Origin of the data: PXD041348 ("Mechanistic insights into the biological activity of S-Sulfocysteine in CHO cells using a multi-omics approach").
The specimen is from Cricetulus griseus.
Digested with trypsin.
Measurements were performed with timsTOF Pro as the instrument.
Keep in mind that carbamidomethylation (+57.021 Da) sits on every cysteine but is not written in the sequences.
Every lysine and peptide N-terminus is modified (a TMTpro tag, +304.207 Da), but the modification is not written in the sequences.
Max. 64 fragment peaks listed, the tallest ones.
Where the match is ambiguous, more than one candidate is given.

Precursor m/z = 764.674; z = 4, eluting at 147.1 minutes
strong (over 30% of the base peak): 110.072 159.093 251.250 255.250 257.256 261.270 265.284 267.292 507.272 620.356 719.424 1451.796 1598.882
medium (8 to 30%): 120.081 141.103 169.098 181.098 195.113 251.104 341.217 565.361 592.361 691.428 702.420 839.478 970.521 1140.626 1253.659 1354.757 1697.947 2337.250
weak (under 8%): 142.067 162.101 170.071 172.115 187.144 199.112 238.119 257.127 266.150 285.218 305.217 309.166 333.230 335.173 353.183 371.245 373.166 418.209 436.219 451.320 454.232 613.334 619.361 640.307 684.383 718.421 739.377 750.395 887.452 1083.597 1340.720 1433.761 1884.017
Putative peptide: SDIVPPASTWVFPTLGIMHHNK
Estimated probability: 0.99
Mods: only the fixed ones | Elemental formula: C129[13C]14H221N31[15N]4O36S | Matched intensity: 54% | Cleavages seen: 15 of 21 | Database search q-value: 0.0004 | Precursor neutral mass: 3054.667 Da | Termini: one end was not made by the enzyme | Order not shown by the fragments: S1-D2, P5-T9, T14-L15
Fragment ions:
* 110.072 = H immonium
* 120.081 = F immonium
* 141.103 = int. PA-CO
* 159.093 = W immonium
* 169.098 = int. PA
* 195.113 = int. PP
* 266.150 = int. PPA
* 353.183 = int. PPAS
* 451.320 = y1
* 454.232 = int. PPAST
* 507.272 = b2
* 565.361 = y2
* 592.361 = a3
* 613.334 = int. PTLGIM
* 620.356 = b3
* 640.307 = int. PPASTW
* 691.428 = a4
* 702.420 = y3
* 719.424 = b4
* 839.478 = y4
* 970.521 = y5
* 1083.597 = y6
* 1140.626 = y7
* 1340.720 = b10-H2O
* 1354.757 = y9
* 1451.796 = y10
* 1598.882 = y11
* 1697.947 = y12
* 1884.017 = y13
* 2337.250 = y18